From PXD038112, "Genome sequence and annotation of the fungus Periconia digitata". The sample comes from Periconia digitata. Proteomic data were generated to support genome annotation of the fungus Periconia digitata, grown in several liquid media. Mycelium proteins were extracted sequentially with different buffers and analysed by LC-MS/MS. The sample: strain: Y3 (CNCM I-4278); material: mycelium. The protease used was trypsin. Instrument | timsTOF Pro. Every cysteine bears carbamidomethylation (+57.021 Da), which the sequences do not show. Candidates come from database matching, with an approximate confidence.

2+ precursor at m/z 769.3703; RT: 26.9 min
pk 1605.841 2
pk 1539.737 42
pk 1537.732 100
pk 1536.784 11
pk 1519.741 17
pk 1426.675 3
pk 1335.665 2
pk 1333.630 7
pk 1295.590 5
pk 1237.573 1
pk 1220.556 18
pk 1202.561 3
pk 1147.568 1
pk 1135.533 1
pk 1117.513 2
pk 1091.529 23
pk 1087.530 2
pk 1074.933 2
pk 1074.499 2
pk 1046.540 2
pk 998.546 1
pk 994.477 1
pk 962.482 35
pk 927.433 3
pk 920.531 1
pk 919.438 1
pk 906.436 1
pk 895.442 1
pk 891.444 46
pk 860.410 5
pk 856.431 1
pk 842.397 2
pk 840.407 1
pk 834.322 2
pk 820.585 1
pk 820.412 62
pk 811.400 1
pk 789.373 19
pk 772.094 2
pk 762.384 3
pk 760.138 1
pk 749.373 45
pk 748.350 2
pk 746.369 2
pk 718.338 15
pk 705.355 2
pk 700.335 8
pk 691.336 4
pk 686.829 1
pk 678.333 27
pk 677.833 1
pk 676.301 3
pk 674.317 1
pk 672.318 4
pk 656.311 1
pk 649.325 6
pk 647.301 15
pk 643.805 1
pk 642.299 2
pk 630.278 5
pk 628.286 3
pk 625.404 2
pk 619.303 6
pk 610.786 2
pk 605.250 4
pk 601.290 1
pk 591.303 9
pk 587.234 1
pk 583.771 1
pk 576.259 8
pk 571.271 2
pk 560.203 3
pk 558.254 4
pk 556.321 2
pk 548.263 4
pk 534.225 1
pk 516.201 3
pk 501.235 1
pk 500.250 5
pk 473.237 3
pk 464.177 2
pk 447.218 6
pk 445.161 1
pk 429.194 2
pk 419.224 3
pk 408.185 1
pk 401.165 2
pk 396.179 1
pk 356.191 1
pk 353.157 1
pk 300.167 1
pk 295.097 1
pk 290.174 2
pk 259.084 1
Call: FGIEEAAAASSTEVR
Certainty: 99%
Monoisotopic mass: 1536.7420 Da; Mass error: -10.4 ppm; Intensity explained: 72%; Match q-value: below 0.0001; Species: Periconia digitata; Neutral mass: 1536.726 Da; Order taken from the database: F1-G2, S11-T12, E13-R15
Explained peaks: precursor 1537.732 | y8 820.412 | y9 891.444 | y7 749.373 | y10 962.482 | y6 678.333 | y11 1091.529 | b8 789.373 | y12 1220.556 | b7 718.338 | b6 647.301 | y5 591.303 | b7-H2O 700.335 | b5 576.259 | y13 1333.630 | b4 447.218 | a6 619.303 | b9 860.410 | b5-H2O 558.254 | a5 548.263 | y10-NH3++ 473.237 | a4 419.224 | y12-H2O 1202.561 | internal GIEE 429.194 | y12++ 610.786 | b9-H2O 842.397 | y11-NH3 1074.499 | b12-H2O 1117.513 | internal EEAA 401.165 | b12 1135.533 | y14-H2O++ 686.829 | b3-H2O 300.167